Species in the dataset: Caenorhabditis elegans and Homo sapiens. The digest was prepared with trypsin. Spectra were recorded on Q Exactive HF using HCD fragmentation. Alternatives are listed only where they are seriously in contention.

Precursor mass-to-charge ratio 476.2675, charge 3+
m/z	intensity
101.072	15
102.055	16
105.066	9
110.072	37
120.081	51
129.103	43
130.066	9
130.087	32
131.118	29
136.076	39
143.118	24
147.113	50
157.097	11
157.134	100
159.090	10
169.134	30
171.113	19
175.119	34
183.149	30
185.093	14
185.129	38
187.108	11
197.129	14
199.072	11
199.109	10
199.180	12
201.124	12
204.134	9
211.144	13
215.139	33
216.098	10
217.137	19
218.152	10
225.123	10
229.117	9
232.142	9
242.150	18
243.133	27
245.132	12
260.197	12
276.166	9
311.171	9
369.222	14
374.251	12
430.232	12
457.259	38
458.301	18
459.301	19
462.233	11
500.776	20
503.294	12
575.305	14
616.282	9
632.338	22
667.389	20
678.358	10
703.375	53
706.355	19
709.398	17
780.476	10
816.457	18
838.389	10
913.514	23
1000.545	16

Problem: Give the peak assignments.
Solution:
y1 +K	147.11
y3 +AR	374.25
y4 +E	503.29
y5 +E	632.34
y6 +A	703.38
y7 +I	816.46
y8 +P	913.51
y8^2	457.26
y9 +S	1000.55
y9^2	500.78
b2 +AL	185.13
y1-H2O	129.10
y1-NH3	130.09
a2	157.13
immonium E	102.06

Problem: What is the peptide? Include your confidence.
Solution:
1. ALLESPIAEEARK: 98%

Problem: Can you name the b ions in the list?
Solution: b2.

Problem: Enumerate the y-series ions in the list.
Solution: y1, y3, y4, y5, y6, y7, y8 and y9.

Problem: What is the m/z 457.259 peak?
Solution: m/z: 457.259 | Ion: y8^2 | Description: the last 8 residues (PIAEEARK), charge 2+